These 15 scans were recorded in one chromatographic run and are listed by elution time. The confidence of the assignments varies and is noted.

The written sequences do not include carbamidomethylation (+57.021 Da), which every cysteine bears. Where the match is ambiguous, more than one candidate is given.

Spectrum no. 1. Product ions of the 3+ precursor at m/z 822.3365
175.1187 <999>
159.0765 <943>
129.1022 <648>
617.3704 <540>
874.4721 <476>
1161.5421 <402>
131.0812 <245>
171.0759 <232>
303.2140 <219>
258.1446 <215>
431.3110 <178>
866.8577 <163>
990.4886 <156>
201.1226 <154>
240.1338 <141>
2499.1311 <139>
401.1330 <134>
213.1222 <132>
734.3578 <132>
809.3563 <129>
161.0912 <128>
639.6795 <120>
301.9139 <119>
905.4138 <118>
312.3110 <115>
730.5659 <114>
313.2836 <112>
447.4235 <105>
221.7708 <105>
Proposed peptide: TGVTSTSDS[+79.9663]EEEGDDQEGEKKR with an M+1 precursor, 90%
Formula: C92H151N28O49P
Calculated monoisotopic mass: 2462.9922 Da
Bond coverage: 8 of 21
Species: Homo sapiens
Measured neutral mass: 2463.988 Da (M+1 peak)
Annotated peaks:
| m/z | ion |
|---|---|
| 175.1187 | y1+ |
| 159.0765 | b2+ |
| 617.3704 | y5+ |
| 874.4721 | y7+ |
| 1161.5421 | y10+ |
| 131.0812 | a2+ |
| 303.2140 | y2+ |
| 258.1446 | b3+ |
| 431.3110 | y3+ |
| 866.8577 | y15-H3PO4++ |
| 201.1226 | VT internal |
| 240.1338 | b3-H2O+ |
| 809.3563 | y14-H3PO4++ |

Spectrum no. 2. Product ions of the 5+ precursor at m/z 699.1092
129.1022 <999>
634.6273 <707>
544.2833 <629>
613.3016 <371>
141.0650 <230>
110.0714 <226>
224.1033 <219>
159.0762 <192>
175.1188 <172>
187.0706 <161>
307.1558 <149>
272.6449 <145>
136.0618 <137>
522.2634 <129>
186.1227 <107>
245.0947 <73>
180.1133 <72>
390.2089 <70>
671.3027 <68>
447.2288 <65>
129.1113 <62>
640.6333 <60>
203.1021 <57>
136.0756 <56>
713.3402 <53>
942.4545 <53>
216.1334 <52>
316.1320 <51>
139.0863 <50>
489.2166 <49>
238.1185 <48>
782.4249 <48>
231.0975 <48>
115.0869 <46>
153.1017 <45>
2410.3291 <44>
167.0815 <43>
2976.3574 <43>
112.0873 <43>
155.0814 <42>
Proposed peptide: ADTEGKS[+79.9663]PSHSSSNRPFTPPTSTGGSKS[+79.9663]PGSAGR with an M+2 precursor, 25%; else ADTEGKSPSHSSSNRPFT[+79.9663]PPTSTGGSKS[+79.9663]PGSAGR with an M+2 precursor, 10%; else other, 65%
Positional isomers that this scan does not fully resolve.
Measured neutral mass: 3490.510 Da (M+2 peak)
Annotated peaks for the leading candidate:
| m/z | ion |
|---|---|
| 544.2833 | y6+ |
| 613.3016 | y7-H3PO4+ |
| 110.0714 | H immonium |
| 159.0762 | a2+ |
| 175.1188 | y1+ |
| 187.0706 | b2+ |
| 307.1558 | y7-H3PO4++ |
| 272.6449 | y6++ |
| 522.2634 | y12-H3PO4++ |
| 186.1227 | GK internal |
| 390.2089 | y4+ |
| 671.3027 | b7-H3PO4+ |
| 447.2288 | y5+ |
| 203.1021 | TE-CO internal |
| 216.1334 | SK internal |
| 231.0975 | TE internal |
| 112.0873 | R-NH3 immonium |
| 155.0814 | PG internal |

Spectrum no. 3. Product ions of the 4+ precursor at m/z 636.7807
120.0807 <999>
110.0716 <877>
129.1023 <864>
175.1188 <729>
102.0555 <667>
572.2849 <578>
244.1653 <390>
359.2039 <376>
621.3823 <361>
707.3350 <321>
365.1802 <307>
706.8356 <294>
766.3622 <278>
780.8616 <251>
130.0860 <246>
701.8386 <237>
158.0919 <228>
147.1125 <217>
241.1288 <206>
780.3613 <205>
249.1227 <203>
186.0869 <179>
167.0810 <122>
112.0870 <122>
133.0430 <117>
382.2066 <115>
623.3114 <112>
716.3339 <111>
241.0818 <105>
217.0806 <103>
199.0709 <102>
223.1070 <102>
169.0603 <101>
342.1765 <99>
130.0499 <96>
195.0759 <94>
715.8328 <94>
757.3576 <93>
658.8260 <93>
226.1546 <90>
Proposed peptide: TRWLNSGRGDEASEEGQNGSS[+79.9663]PK with an M+2 precursor, 40%; else TRWLNSGRGDEASEEGQNGS[+79.9663]SPK with an M+2 precursor, 10%; else other, 50%
Positional isomers that this scan does not fully resolve.
Measured neutral mass: 2543.094 Da (M+2 peak)
Annotated peaks for the leading candidate:
| m/z | ion |
|---|---|
| 129.1023 | y1-H2O+ |
| 102.0555 | E immonium |
| 572.2849 | b10++ |
| 244.1653 | y2+ |
| 707.3350 | b13-H2O++ 13C |
| 706.8356 | b13-H2O++ |
| 780.8616 | b14++ 13C |
| 130.0860 | y1-NH3+ |
| 147.1125 | y1+ |
| 241.1288 | b2-NH3+ |
| 780.3613 | b14++ |
| 112.0870 | R-NH3 immonium |
| 226.1546 | y2-H2O+ |

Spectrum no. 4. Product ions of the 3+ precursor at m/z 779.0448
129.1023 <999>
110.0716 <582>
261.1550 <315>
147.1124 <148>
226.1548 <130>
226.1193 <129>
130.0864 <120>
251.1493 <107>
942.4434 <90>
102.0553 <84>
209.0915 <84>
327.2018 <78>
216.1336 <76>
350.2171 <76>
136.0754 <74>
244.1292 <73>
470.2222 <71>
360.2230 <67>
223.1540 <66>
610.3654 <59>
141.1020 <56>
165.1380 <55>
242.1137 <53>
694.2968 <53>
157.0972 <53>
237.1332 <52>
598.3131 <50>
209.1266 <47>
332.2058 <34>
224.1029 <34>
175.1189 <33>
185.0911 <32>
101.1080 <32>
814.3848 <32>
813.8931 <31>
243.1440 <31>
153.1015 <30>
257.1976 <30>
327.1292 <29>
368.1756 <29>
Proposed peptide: KPSGLN[+0.9840]GEAS[+79.9663]KSQEMVHLVNK with an M+1 precursor, 80%; else other, 20%
Measured neutral mass: 2334.113 Da (M+1 peak)
Annotated peaks:
| m/z | ion |
|---|---|
| 129.1023 | y1-H2O+ |
| 110.0716 | H immonium |
| 261.1550 | y2+ |
| 147.1124 | y1+ |
| 226.1548 | b2+ |
| 130.0864 | y1-NH3+ |
| 251.1493 | HL internal |
| 102.0553 | E immonium |
| 327.2018 | LVN internal |
| 216.1336 | KS internal |
| 350.2171 | VHL internal |
| 244.1292 | y2-NH3+ |
| 470.2222 | PSGLN[+0.9840] internal |
| 360.2230 | y3+ |
| 223.1540 | HL-CO internal |
| 610.3654 | y5+ |
| 242.1137 | PSG internal |
| 157.0972 | b3++ |
| 237.1332 | VH internal |
| 598.3131 | b6+ |
| 209.1266 | b2-NH3+ |
| 224.1029 | PSG-H2O internal |
| 185.0911 | PS internal |
| 101.1080 | a1+ |
| 813.8931 | b16-H3PO4++ |
| 243.1440 | y2-H2O+ |
| 368.1756 | MVH internal |

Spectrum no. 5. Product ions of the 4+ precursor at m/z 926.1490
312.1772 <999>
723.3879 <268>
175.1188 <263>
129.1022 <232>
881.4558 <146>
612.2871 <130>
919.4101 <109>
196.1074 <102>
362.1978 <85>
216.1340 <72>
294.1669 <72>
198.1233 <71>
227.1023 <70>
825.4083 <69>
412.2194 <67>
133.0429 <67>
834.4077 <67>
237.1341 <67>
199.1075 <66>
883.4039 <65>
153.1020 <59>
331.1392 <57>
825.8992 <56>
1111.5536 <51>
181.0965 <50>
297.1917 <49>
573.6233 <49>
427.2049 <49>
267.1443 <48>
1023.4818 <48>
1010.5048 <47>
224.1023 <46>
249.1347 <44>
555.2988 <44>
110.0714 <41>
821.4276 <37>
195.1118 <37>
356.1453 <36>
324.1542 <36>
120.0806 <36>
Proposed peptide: KSS[+79.9663]FNVSDVARPEAAGS[+79.9663]PPEEGGCTEGTPAKDHR with an M+1 precursor, 40%; else KSSFNVS[+79.9663]DVARPEAAGS[+79.9663]PPEEGGCTEGTPAKDHR with an M+1 precursor, 30%; else KSS[+79.9663]FNVS[+79.9663]DVARPEAAGSPPEEGGCTEGTPAKDHR with an M+1 precursor, 5%; else KS[+79.9663]SFNVSDVARPEAAGS[+79.9663]PPEEGGCTEGTPAKDHR with an M+1 precursor, 5%; else other, 20%
Positional isomers that this scan does not fully resolve.
Species: Homo sapiens
Measured neutral mass: 3700.567 Da (M+1 peak)
Annotated peaks for the leading candidate:
| m/z | ion |
|---|---|
| 312.1772 | y2+ |
| 723.3879 | y6+ |
| 175.1188 | y1+ |
| 881.4558 | y8+ |
| 919.4101 | y17++ |
| 362.1978 | y6++ |
| 216.1340 | b2+ |
| 294.1669 | y2-H2O+ |
| 198.1233 | b2-H2O+ |
| 227.1023 | PE internal |
| 412.2194 | PAKD internal |
| 133.0429 | C(cam) immonium |
| 199.1075 | b2-NH3+ |
| 883.4039 | b17-H3PO4++ |
| 1111.5536 | y10+ |
| 297.1917 | PAK internal |
| 427.2049 | y3+ |
| 1010.5048 | y9+ |
| 555.2988 | y4+ |
| 110.0714 | H immonium |
| 195.1118 | PP internal |
| 356.1453 | PEE internal |
| 324.1542 | PPE internal |
| 120.0806 | F immonium |

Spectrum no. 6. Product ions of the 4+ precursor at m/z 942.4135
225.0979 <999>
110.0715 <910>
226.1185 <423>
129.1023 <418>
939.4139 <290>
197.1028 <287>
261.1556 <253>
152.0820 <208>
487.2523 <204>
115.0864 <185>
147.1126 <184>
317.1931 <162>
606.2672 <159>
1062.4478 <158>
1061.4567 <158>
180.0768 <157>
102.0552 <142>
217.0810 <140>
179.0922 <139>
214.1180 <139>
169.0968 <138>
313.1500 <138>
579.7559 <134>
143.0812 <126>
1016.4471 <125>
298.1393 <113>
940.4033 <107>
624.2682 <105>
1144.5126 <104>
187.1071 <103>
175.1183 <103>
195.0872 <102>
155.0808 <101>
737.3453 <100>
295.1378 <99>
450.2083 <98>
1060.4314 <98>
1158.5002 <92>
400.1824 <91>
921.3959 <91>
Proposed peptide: HSPQSSLSDVSEVSSVEHTQESSVQGSCRS[+79.9663]PENK with an M+1 precursor, 65%; else HSPQSSLSDVSEVSSVEHTQESSVQGS[+79.9663]CRSPENK with an M+1 precursor, 20%; else other, 15%
Positional isomers that this scan does not fully resolve.
Species: Homo sapiens
Measured neutral mass: 3765.625 Da (M+1 peak)
Annotated peaks for the leading candidate:
| m/z | ion |
|---|---|
| 225.0979 | b2+ |
| 110.0715 | H immonium |
| 226.1185 | PQ internal |
| 129.1023 | y1-H2O+ |
| 939.4139 | b9+ |
| 197.1028 | a2+ |
| 261.1556 | y2+ |
| 487.2523 | y4+ |
| 147.1126 | y1+ |
| 606.2672 | b6-H2O+ |
| 102.0552 | E immonium |
| 217.0810 | SE internal |
| 169.0968 | VS-H2O internal |
| 313.1500 | SPQ internal |
| 1016.4471 | y9-H3PO4+ |
| 624.2682 | b6+ |
| 1144.5126 | y10-H3PO4+ |
| 187.1071 | VS internal |
| 295.1378 | SPQ-H2O internal |
| 450.2083 | b4+ |
| 400.1824 | SPQS internal |
| 921.3959 | b9-H2O+ |

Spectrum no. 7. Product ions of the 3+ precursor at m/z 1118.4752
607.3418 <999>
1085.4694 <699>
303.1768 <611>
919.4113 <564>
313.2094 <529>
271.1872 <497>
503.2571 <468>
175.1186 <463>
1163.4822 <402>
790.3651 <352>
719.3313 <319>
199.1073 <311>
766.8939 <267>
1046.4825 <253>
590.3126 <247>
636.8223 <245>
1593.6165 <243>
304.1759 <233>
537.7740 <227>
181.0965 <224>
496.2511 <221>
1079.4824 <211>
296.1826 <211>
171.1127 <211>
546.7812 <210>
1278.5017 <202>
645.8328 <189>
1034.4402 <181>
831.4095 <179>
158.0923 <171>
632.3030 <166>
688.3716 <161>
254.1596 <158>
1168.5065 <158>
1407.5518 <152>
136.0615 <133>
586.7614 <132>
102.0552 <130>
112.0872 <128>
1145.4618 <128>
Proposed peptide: RRPGAS[+79.9663]PTGETPTIEEGEEDEDEASEAEGAR with an M+1 precursor, 95%
Formula: C130H207N40O62P
Calculated monoisotopic mass: 3351.4012 Da
Bond coverage: 13 of 30
Species: Homo sapiens
Measured neutral mass: 3352.404 Da (M+1 peak)
Annotated peaks:
| m/z | ion |
|---|---|
| 607.3418 | b6-H3PO4+ |
| 303.1768 | y3+ |
| 919.4113 | y9+ |
| 313.2094 | b2+ |
| 503.2571 | y5+ |
| 175.1186 | y1+ |
| 1163.4822 | y11+ |
| 790.3651 | y8+ |
| 719.3313 | y7+ |
| 199.1073 | PT internal |
| 766.8939 | b15-H3PO4++ |
| 1046.4825 | b20-H3PO4++ |
| 1593.6165 | y15+ |
| 304.1759 | b6-H3PO4++ |
| 181.0965 | PT-H2O internal |
| 496.2511 | b10-H3PO4++ |
| 296.1826 | b2-NH3+ |
| 171.1127 | PT-CO internal |
| 546.7812 | b11-H3PO4++ |
| 1278.5017 | y12+ |
| 645.8328 | b13-H3PO4++ |
| 1034.4402 | y10+ |
| 831.4095 | b16-H3PO4++ |
| 158.0923 | y1-NH3+ |
| 632.3030 | y6+ |
| 254.1596 | RP internal |
| 1168.5065 | b22-H3PO4++ |
| 1407.5518 | y13+ |
| 586.7614 | b11-H2O++ |
| 102.0552 | E immonium |
| 112.0872 | R-NH3 immonium |
| 1145.4618 | y11-H2O+ |

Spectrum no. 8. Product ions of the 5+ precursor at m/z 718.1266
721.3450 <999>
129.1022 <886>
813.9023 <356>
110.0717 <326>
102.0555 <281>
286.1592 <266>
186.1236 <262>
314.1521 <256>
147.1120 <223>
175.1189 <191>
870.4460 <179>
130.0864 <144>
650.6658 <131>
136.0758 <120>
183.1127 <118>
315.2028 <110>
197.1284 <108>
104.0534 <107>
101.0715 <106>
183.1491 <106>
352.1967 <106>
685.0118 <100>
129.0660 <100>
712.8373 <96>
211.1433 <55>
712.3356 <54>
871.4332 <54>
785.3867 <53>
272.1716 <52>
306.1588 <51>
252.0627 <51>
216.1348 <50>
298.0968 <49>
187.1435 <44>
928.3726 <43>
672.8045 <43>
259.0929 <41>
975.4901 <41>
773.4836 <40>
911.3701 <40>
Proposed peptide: TLHCEGTEINS[+79.9663]DDEQESKEVEETATAKNVLK with an M+2 precursor, 20%; else TLHCEGTEINSDDEQES[+79.9663]KEVEETATAKNVLK with an M+2 precursor, 20%; else TLHCEGTEINSDDEQESKEVEET[+79.9663]ATAKNVLK with an M+2 precursor, 15%; else other, 45%
Positional isomers that this scan does not fully resolve.
Measured neutral mass: 3585.597 Da (M+2 peak)
Annotated peaks for the leading candidate:
| m/z | ion |
|---|---|
| 129.1022 | y1-H2O+ |
| 110.0717 | H immonium |
| 102.0555 | E immonium |
| 147.1120 | y1+ |
| 130.0864 | y1-NH3+ |
| 197.1284 | b2-H2O+ |
| 101.0715 | Q immonium |
| 352.1967 | b3+ |
| 187.1435 | a2+ |
| 928.3726 | b8+ |
| 773.4836 | y7+ |

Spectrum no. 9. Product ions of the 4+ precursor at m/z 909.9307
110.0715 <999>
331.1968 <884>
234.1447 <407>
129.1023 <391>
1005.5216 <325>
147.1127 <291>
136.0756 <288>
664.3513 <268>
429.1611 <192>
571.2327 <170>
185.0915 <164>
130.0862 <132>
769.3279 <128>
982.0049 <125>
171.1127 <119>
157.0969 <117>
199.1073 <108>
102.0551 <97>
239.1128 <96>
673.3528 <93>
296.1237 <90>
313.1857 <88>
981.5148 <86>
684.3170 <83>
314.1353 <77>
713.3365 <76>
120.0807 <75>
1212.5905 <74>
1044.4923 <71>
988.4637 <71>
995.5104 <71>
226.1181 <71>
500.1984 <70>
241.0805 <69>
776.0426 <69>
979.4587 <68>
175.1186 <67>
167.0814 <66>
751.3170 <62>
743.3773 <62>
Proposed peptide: no reliable match
Measured neutral mass: 3635.694 Da

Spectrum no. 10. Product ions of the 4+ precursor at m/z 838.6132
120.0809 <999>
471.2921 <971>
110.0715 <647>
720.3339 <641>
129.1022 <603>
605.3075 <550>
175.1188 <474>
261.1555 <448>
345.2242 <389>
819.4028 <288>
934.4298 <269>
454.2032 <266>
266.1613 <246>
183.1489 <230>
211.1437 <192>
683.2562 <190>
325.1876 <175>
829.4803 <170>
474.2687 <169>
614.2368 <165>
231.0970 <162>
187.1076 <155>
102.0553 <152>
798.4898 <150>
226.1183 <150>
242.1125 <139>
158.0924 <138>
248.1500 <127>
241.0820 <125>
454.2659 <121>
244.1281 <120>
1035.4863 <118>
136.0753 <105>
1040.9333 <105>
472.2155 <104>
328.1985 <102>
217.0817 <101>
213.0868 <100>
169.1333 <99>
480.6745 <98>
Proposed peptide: HKKPVN[+0.9840]YS[+79.9663]QFDHS[+79.9663]DSDDDFVSATVPLNK, 10%; else HKKPVNYS[+79.9663]QFDHS[+79.9663]DSDDDFVSATVPLNK with an M+1 precursor, 10%; else HKKPVNY[+79.9663]S[+79.9663]QFDHSDSDDDFVSATVPLNK with an M+1 precursor, 10%; else HKKPVNYS[+79.9663]QFDHSDS[+79.9663]DDDFVSATVPLNK with an M+1 precursor, 10%; else other, 60%
Measured neutral mass: 3350.424 Da
Annotated peaks for the leading candidate:
| m/z | ion |
|---|---|
| 120.0809 | F immonium |
| 471.2921 | y4+ |
| 110.0715 | H immonium |
| 129.1022 | y1-H2O+ |
| 261.1555 | y2+ |
| 266.1613 | b2+ |
| 325.1876 | PLN internal |
| 829.4803 | y8+ |
| 248.1500 | b2-H2O+ |
| 454.2659 | y4-NH3+ |
| 244.1281 | y2-NH3+ |
| 136.0753 | Y immonium |

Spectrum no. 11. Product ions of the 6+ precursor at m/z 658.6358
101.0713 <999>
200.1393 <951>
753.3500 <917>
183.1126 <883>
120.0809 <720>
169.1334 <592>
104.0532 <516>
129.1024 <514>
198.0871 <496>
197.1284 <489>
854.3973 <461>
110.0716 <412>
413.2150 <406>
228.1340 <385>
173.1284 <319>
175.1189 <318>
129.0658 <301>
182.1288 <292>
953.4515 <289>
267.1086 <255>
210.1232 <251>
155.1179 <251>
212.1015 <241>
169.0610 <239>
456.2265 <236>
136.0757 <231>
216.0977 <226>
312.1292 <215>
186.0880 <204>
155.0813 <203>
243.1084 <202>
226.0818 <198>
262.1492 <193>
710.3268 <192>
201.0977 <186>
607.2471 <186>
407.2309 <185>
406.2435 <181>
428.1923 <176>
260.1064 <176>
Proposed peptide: QVPVMQGTGMQGASIQGGSQPGGFS[+79.9663]PGQNQVTPQDHEK with an M+2 precursor, 20%; else QVPVMQGTGMQGASIQGGS[+79.9663]QPGGFSPGQNQVTPQDHEK with an M+2 precursor, 20%; else QVPVMQGTGMQGAS[+79.9663]IQGGSQPGGFSPGQNQVTPQDHEK with an M+2 precursor, 15%; else QVPVMQGT[+79.9663]GMQGASIQGGSQPGGFSPGQNQVTPQDHEK with an M+2 precursor, 5%; else other, 40%
Positional isomers that this scan does not fully resolve.
Measured neutral mass: 3945.771 Da (M+2 peak)
Annotated peaks for the leading candidate:
| m/z | ion |
|---|---|
| 101.0713 | a1+ |
| 200.1393 | a2+ |
| 753.3500 | y6+ |
| 120.0809 | F immonium |
| 169.1334 | VP-CO internal |
| 104.0532 | M immonium |
| 129.1024 | y1-H2O+ |
| 198.0871 | SQ-H2O internal |
| 197.1284 | VP internal |
| 854.3973 | y7+ |
| 110.0716 | H immonium |
| 413.2150 | y3+ |
| 228.1340 | b2+ |
| 129.0658 | GA internal |
| 953.4515 | y8+ |
| 267.1086 | HE internal |
| 210.1232 | b2-H2O+ |
| 212.1015 | PGG internal |
| 456.2265 | PVMQ internal |
| 216.0977 | SQ internal |
| 186.0880 | QG internal |
| 155.0813 | PG internal |
| 243.1084 | QN internal |
| 607.2471 | PQDHE internal |
| 407.2309 | b4-NH3+ |
| 406.2435 | b4-H2O+ |
| 260.1064 | MQ internal |

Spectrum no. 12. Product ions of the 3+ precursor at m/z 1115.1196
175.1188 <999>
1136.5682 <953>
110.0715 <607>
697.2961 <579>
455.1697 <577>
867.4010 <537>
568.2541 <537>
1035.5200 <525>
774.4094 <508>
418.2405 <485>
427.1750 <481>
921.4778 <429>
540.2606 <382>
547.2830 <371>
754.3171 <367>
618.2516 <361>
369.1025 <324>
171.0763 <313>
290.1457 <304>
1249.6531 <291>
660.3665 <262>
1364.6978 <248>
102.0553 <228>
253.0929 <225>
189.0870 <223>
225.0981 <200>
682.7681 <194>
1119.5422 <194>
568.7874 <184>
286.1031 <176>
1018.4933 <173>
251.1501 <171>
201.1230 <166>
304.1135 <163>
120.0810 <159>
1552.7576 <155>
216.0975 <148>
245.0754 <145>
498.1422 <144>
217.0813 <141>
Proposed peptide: MADHLEGLS[+79.9663]S[+79.9663]DDEETSTDITNFNLEKDR with an M+1 precursor, 30%; else MADHLEGLSS[+79.9663]DDEET[+79.9663]STDITNFNLEKDR with an M+1 precursor, 30%; else MADHLEGLS[+79.9663]SDDEET[+79.9663]STDITNFNLEKDR with an M+1 precursor, 20%; else other, 20%
Positional isomers that this scan does not fully resolve.
Species: Homo sapiens
Measured neutral mass: 3342.337 Da (M+1 peak)
Annotated peaks for the leading candidate:
| m/z | ion |
|---|---|
| 175.1188 | y1+ |
| 1136.5682 | y9+ |
| 110.0715 | H immonium |
| 697.2961 | b6+ |
| 455.1697 | b4+ |
| 867.4010 | b8+ |
| 568.2541 | b5+ |
| 1035.5200 | y8+ |
| 774.4094 | y6+ |
| 418.2405 | y3+ |
| 427.1750 | a4+ |
| 921.4778 | y7+ |
| 540.2606 | a5+ |
| 547.2830 | y4+ |
| 754.3171 | b7+ |
| 171.0763 | TS-H2O internal |
| 290.1457 | y2+ |
| 1249.6531 | y10+ |
| 660.3665 | y5+ |
| 102.0553 | E immonium |
| 253.0929 | DH internal |
| 189.0870 | TS internal |
| 225.0981 | DH-CO internal |
| 1119.5422 | y9-NH3+ |
| 568.7874 | y9++ |
| 286.1031 | STD-H2O internal |
| 1018.4933 | y8-NH3+ |
| 251.1501 | HL internal |
| 304.1135 | STD internal |
| 120.0810 | F immonium |
| 1552.7576 | y13+ |
| 216.0975 | TN internal |
| 245.0754 | DE internal |
| 217.0813 | TD internal |

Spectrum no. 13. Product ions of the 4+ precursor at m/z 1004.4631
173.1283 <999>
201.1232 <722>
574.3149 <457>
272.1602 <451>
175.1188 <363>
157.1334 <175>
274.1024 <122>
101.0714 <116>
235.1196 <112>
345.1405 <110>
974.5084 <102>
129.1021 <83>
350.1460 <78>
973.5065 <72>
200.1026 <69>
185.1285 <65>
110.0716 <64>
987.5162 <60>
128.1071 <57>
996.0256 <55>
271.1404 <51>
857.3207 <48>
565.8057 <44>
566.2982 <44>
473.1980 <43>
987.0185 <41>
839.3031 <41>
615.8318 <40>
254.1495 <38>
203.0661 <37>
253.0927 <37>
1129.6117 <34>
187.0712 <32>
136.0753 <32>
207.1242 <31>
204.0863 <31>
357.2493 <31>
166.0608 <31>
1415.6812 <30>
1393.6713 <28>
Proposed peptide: TVAIS[+79.9663]DAAQLPHDYCTTPGGTLFSTT[+79.9663]PGGTRIIYDR with an M+2 precursor, 20%; else TVAISDAAQLPHDYCTT[+79.9663]PGGTLFSTT[+79.9663]PGGTRIIYDR with an M+2 precursor, 20%; else TVAISDAAQLPHDYCT[+79.9663]TPGGTLFSTT[+79.9663]PGGTRIIYDR with an M+2 precursor, 5%; else other, 55%
Positional isomers that this scan does not fully resolve.
Measured neutral mass: 4013.823 Da (M+2 peak)
Annotated peaks for the leading candidate:
| m/z | ion |
|---|---|
| 173.1283 | a2+ |
| 201.1232 | b2+ |
| 574.3149 | y10++ |
| 272.1602 | b3+ |
| 175.1188 | y1+ |
| 157.1334 | AI-CO internal |
| 101.0714 | Q immonium |
| 235.1196 | PH internal |
| 350.1460 | PHD internal |
| 200.1026 | AQ internal |
| 185.1285 | AI internal |
| 110.0716 | H immonium |
| 996.0256 | y19-H3PO4++ |
| 271.1404 | AAQ internal |
| 565.8057 | y10-NH3++ |
| 566.2982 | y4+ |
| 615.8318 | y11-H3PO4++ |
| 254.1495 | b3-H2O+ |
| 253.0927 | HD internal |
| 1129.6117 | y10-H2O+ |
| 187.0712 | DA internal |
| 136.0753 | Y immonium |
| 207.1242 | PH-CO internal |

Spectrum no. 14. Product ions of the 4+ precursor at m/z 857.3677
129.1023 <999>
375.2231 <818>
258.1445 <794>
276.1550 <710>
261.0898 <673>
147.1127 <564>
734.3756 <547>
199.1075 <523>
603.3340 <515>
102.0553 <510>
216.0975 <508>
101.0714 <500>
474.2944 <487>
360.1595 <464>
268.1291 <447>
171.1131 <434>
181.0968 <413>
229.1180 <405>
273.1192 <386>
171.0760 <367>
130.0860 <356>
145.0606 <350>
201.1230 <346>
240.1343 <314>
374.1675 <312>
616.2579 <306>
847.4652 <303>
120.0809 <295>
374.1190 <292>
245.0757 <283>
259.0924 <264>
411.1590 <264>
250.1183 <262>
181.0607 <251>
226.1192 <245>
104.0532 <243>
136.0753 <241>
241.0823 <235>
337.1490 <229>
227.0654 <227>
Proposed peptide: SGAGSS[+79.9663]PETKEQNS[+79.9663]ALPTSSQDEELMEVVEK with an M+2 precursor, 20%; else SGAGSS[+79.9663]PETKEQNSALPTSS[+79.9663]QDEELMEVVEK with an M+2 precursor, 10%; else SGAGSS[+79.9663]PETKEQNSALPTS[+79.9663]SQDEELMEVVEK with an M+2 precursor, 10%; else SGAGSS[+79.9663]PET[+79.9663]KEQNSALPTSSQDEELMEVVEK with an M+2 precursor, 10%; else other, 50%
Positional isomers that this scan does not fully resolve.
Measured neutral mass: 3425.442 Da (M+2 peak)
Annotated peaks for the leading candidate:
| m/z | ion |
|---|---|
| 129.1023 | y1-H2O+ |
| 375.2231 | y3+ |
| 258.1445 | y2-H2O+ |
| 276.1550 | y2+ |
| 147.1127 | y1+ |
| 734.3756 | y6+ |
| 603.3340 | y5+ |
| 102.0553 | E immonium |
| 216.0975 | b3+ |
| 101.0714 | Q immonium |
| 474.2944 | y4+ |
| 360.1595 | MEV internal |
| 273.1192 | b4+ |
| 130.0860 | y1-NH3+ |
| 145.0606 | b2+ |
| 616.2579 | PTSSQD internal |
| 847.4652 | y7+ |
| 374.1190 | DEE internal |
| 104.0532 | M immonium |

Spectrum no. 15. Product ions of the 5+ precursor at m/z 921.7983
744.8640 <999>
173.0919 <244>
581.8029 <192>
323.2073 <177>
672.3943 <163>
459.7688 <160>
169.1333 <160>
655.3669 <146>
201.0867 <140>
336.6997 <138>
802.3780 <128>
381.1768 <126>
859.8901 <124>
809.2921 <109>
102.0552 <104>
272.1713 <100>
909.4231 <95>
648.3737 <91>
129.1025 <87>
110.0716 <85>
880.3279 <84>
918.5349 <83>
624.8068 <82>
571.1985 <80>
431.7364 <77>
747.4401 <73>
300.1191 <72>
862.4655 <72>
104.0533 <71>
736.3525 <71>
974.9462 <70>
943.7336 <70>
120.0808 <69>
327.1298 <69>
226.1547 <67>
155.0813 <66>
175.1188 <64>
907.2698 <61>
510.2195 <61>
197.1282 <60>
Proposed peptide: AEPPKPEVVDS[+79.9663]TESIPVSDEDS[+79.9663]DAMVDDPNDEDFVPFRPR with an M+2 precursor, 15%; else AEPPKPEVVDSTES[+79.9663]IPVSDEDS[+79.9663]DAMVDDPNDEDFVPFRPR with an M+2 precursor, 15%; else AEPPKPEVVDS[+79.9663]TESIPVS[+79.9663]DEDSDAMVDDPNDEDFVPFRPR with an M+2 precursor, 10%; else AEPPKPEVVDSTES[+79.9663]IPVS[+79.9663]DEDSDAMVDDPNDEDFVPFRPR with an M+2 precursor, 10%; else other, 50%
Positional isomers that this scan does not fully resolve.
Measured neutral mass: 4603.955 Da (M+2 peak)
Annotated peaks for the leading candidate:
| m/z | ion |
|---|---|
| 744.8640 | y12++ |
| 173.0919 | a2+ |
| 581.8029 | y9++ |
| 323.2073 | PPK internal |
| 672.3943 | y5+ |
| 459.7688 | y7++ |
| 169.1333 | PV-CO internal |
| 655.3669 | y5-NH3+ |
| 201.0867 | b2+ |
| 336.6997 | y5++ |
| 802.3780 | y13++ |
| 859.8901 | y14++ |
| 102.0552 | E immonium |
| 272.1713 | y2+ |
| 909.4231 | y15++ |
| 648.3737 | PPKPEV internal |
| 918.5349 | y7+ |
| 571.1985 | PNDED internal |
| 104.0533 | M immonium |
| 736.3525 | y12-NH3++ |
| 974.9462 | y16++ |
| 120.0808 | F immonium |
| 327.1298 | DPN internal |
| 226.1547 | PK internal |
| 175.1188 | y1+ |
| 197.1282 | PV internal |

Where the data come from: The specimen is from Homo sapiens. Phosphoproteomics of human multiple myeloma cell lines to study RAS-related signaling. Here two lines, MM.1S and AMO-1, are profiled in three biological replicates each, label-free. Cells lysed in guanidine HCl, trypsin digested, desalted on C18, phosphopeptides enriched by Fe3+-IMAC; nanoLC 3.5 h gradient on C18, Q Exactive Plus, data-dependent HCD, label-free. Recorded for this sample: health: multiple myeloma; strain: MM.1S; extract: phosphopeptide enrichment (Fe3+-IMAC). The digestion used trypsin. Acquisition details: instrument Q Exactive Plus, fragmentation HCD.